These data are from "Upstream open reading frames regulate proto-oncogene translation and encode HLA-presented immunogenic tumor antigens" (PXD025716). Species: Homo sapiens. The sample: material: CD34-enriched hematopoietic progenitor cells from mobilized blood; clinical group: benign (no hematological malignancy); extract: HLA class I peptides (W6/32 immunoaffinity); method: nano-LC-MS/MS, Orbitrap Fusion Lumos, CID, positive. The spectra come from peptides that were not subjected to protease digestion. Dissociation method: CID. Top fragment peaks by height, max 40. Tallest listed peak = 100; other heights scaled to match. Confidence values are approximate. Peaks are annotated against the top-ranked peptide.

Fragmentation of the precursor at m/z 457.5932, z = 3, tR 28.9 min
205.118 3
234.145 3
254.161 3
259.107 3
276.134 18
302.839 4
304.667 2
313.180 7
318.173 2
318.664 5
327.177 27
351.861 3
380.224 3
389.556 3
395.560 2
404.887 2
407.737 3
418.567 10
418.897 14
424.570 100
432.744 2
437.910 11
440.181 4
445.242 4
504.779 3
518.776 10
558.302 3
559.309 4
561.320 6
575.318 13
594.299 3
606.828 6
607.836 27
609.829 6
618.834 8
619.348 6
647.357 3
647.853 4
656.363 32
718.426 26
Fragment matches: 327.177 b6²⁺, 607.836 y11²⁺, 718.426 y6, 575.318 b10-NH3²⁺, 518.776 b9-NH3²⁺, 618.834 b11-NH3²⁺, 318.664 b6-NH3²⁺, 559.309 y10²⁺, 445.242 b8-NH3²⁺, 594.299 internal PGRGEP, 205.118 y2, 254.161 b2, 234.145 b4²⁺, 318.173 b6-H2O²⁺
Matches:
1. RPGRGEPRFISV 85%
Modifications: none | Molecular formula: C60H99N21O16 | Bond coverage: 5 of 11 | Neutral mass: 1369.758 Da